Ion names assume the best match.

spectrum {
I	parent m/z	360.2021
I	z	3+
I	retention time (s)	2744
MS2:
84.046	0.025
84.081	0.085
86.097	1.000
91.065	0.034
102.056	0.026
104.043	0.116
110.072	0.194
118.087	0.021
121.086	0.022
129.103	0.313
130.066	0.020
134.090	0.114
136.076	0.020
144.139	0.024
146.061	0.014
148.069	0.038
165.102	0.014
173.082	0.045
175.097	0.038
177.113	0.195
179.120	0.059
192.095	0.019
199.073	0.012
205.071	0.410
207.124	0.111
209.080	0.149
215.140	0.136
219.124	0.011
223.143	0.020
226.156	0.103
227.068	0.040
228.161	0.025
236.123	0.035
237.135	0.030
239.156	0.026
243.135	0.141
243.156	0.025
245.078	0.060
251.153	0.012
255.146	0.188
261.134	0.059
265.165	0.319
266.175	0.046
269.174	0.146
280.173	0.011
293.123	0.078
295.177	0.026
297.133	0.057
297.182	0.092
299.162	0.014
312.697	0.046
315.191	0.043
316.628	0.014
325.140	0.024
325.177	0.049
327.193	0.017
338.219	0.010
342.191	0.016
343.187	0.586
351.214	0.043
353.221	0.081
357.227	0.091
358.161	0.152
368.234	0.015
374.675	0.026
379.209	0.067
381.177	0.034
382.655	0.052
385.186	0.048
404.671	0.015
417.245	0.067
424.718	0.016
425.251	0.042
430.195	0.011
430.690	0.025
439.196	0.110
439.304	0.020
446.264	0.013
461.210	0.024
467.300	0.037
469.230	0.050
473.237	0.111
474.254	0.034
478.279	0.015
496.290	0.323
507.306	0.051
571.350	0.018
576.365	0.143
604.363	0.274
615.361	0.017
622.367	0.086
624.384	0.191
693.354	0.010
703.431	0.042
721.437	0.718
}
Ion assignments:
118.087 y1
255.146 y2
368.234 y3
425.251 y4
496.290 y5
624.384 y6
312.697 y6^2
721.437 y7
243.135 b2
358.161 b3
237.135 y2-H2O
474.254 y9-H2O^2
693.354 b7-H2O
215.140 a2
379.209 int AGLH
467.300 int PKAGL
604.363 int PKAGLH
84.046 imm(E-H2O)
84.081 imm(K-NH3)
86.097 imm(L/I)
102.056 imm(E)
110.072 imm(H)
Sequence: IEDPKAGLHV - 0.99
Explained intensity: 43% | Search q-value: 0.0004 | Protein: Inter-alpha-trypsin inhibitor heavy chain H6 (ITIH6, Q6UXX5) | Species: Homo sapiens | Precursor neutral mass: 1077.584 Da

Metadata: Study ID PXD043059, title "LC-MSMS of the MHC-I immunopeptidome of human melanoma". The sample derives from Homo sapiens. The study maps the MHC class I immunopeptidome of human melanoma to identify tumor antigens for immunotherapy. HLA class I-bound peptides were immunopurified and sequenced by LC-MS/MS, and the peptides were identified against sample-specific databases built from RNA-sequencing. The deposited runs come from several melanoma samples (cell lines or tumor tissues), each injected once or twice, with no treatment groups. Sample conditions: extract: MHC class I immunoprecipitated peptides. Sample preparation did not include digestion with a protease. Instrument | orbitrap.